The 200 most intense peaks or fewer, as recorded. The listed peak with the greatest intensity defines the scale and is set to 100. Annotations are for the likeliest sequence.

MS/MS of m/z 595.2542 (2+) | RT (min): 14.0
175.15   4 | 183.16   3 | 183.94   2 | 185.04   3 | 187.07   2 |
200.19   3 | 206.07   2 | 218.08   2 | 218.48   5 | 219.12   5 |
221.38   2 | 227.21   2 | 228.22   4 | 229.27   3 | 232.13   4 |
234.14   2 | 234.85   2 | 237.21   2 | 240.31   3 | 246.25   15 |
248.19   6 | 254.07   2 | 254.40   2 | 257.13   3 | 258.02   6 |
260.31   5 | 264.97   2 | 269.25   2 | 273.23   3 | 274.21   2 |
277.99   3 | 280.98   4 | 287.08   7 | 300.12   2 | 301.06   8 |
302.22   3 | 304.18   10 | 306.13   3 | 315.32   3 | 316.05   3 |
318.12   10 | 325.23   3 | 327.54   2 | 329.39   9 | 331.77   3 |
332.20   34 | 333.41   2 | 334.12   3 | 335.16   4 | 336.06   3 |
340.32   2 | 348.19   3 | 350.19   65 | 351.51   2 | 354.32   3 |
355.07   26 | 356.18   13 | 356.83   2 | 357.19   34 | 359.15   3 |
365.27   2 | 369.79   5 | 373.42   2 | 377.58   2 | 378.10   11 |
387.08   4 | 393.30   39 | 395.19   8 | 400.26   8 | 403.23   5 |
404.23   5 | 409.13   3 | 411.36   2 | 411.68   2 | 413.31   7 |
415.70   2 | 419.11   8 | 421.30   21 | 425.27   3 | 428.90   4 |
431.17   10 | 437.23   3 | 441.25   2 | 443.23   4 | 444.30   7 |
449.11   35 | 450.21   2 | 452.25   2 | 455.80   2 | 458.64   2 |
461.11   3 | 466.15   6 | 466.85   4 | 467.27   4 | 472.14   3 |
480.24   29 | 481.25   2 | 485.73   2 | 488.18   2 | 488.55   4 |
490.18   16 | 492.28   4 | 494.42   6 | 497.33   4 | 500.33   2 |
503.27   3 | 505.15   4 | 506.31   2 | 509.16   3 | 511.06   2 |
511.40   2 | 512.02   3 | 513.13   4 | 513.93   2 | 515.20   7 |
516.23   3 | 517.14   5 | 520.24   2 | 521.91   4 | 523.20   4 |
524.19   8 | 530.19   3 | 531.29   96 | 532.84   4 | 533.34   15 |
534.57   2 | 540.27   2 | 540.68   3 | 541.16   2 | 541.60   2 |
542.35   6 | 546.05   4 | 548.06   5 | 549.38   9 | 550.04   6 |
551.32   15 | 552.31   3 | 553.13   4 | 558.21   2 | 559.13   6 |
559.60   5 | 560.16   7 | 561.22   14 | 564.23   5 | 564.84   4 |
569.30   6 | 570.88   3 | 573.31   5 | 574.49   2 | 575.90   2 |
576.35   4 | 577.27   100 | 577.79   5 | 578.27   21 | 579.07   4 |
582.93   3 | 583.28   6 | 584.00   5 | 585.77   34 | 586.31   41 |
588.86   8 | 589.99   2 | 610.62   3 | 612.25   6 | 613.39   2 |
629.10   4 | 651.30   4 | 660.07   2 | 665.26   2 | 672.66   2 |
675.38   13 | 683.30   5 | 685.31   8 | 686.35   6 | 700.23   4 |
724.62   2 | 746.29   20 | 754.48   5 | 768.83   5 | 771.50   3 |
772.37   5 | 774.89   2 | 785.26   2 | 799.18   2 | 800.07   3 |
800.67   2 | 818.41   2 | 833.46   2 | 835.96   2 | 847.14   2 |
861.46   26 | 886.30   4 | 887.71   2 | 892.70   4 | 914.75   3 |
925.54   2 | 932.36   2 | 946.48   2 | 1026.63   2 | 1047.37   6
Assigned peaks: y1 = 175.15, y2 = 304.18, y3 = 419.11, y8++ = 431.17, y4 = 490.18, b6 = 515.20, b6 isotope = 516.23, y5 = 561.22, precursor-H2O++ = 586.31, b7-NH3 = 612.25, b7-NH3 isotope = 613.39, y6 = 675.38, y7 = 746.29, y8 = 861.46, b10 = 886.30, y9 = 932.36
Peptide: AADADANAADER 99%
Precursor error: -5.8 ppm | Share of listed intensity explained: 14% | Cleavages seen: 9 of 11 | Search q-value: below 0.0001 | Species: Prymnesium parvum | Measured neutral mass: 1188.494 Da | Residues whose order the peaks leave open: A1-D3

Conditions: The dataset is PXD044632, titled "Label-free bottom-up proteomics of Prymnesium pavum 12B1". The sample is from Prymnesium parvum. The sample: strain: 12B1; material: lyophilized cell pellet; extract: tryptic peptides (urea/SDS lysate). The digesting enzyme was trypsin. Fragmentation: CID; instrument: Orbitrap Fusion. Fragment tolerance: 0.5 m/z.